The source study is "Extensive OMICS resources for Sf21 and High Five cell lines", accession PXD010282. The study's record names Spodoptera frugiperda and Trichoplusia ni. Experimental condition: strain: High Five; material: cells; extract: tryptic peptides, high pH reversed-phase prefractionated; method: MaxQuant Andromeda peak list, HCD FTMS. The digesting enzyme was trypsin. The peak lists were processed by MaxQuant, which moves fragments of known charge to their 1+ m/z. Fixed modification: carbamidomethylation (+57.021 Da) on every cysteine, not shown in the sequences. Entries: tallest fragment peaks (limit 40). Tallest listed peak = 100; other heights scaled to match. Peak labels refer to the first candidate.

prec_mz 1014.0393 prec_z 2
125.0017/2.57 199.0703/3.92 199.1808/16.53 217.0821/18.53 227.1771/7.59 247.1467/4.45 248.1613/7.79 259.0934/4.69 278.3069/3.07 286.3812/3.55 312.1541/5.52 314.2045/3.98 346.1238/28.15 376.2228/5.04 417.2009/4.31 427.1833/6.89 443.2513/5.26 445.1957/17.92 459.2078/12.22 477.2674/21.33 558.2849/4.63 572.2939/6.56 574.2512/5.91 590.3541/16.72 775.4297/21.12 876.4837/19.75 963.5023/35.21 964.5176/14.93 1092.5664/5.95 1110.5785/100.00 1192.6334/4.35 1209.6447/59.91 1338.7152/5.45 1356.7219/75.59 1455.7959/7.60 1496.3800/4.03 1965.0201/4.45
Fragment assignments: 199.0703 = int SE-H2O | 199.1808 = a2 | 217.0821 = int SE | 227.1771 = b2 | 247.1467 = int VF | 248.1613 = y2 | 259.0934 = int EE | 314.2045 = b3 | 346.1238 = int SEE | 376.2228 = y3 | 443.2513 = b4 | 445.1957 = int SEEV | 459.2078 = int LSEE | 477.2674 = y4 | 572.2939 = b5 | 590.3541 = y5 | 775.4297 = y7 | 876.4837 = y8 | 963.5023 = y9 | 1092.5664 = y10-H2O | 1110.5785 = y10 | 1192.6334 = y11-NH3 | 1209.6447 = y11 | 1338.7152 = y12-H2O | 1356.7219 = y12 | 1455.7959 = y13
Call: LLSEEVFVFSTGQLTQTK
Est. probability: 99%
PTMs: none
Chemical formula: C92H147N21O30
Calculated mass: 2026.0623 Da
Share of listed intensity explained: 90%
Backbone bonds with an ion: 14 of 17
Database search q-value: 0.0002
Neutral mass: 2026.064 Da
Residues whose order the peaks leave open: G12-Q13, T17-K18